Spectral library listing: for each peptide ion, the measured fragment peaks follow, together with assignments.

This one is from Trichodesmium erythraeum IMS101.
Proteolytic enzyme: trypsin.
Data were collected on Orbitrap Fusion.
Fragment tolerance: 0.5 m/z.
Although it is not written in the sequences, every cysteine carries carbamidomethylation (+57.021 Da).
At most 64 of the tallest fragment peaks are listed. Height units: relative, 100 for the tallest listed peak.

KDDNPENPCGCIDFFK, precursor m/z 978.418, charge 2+
129.19: 16; 130.19: 16
147.05: 24 y1; 226.11: 14 b2-H2O
227.10: 18 b2-NH3; 244.09: 17 b2
294.11: 48 y2; 295.16: 14
313.12: 19; 341.12: 51 b3-H2O
342.12: 13; 359.15: 33 b3
384.13: 20; 411.18: 12
428.18: 21; 438.19: 27
441.19: 44 y3; 442.23: 26
447.13: 14; 456.14: 52 b4-NH3
457.18: 12 b4-NH3 isotope; 473.14: 36 b4
475.11: 20; 553.24: 13 b5-NH3
554.20: 15; 556.25: 37 y4
567.23: 15; 570.21: 16 b5
571.22: 16; 588.17: 16
612.24: 22; 671.27: 16 a6
682.27: 15 b6-NH3; 699.30: 32 b6
703.23: 79; 704.26: 27
724.26: 14; 751.35: 14
778.23: 17; 779.27: 24
796.27: 48 b7-NH3; 797.26: 28 b7-NH3 isotope
798.33: 14; 801.54: 21
813.32: 63 b7; 814.26: 16 b7 isotope
815.18: 18; 836.29: 20
850.19: 19; 886.40: 25 y7
887.34: 17 y7 isotope; 888.41: 15
1016.40: 16; 1043.29: 17
1070.43: 12 b9; 1143.43: 100 y9
1144.43: 71 y9 isotope; 1145.41: 27
1240.42: 13 y10-NH3; 1257.45: 21 y10
1287.38: 18 b11; 1483.58: 16 y12
1484.56: 17 y12 isotope; 1516.50: 15
Confidence: 99%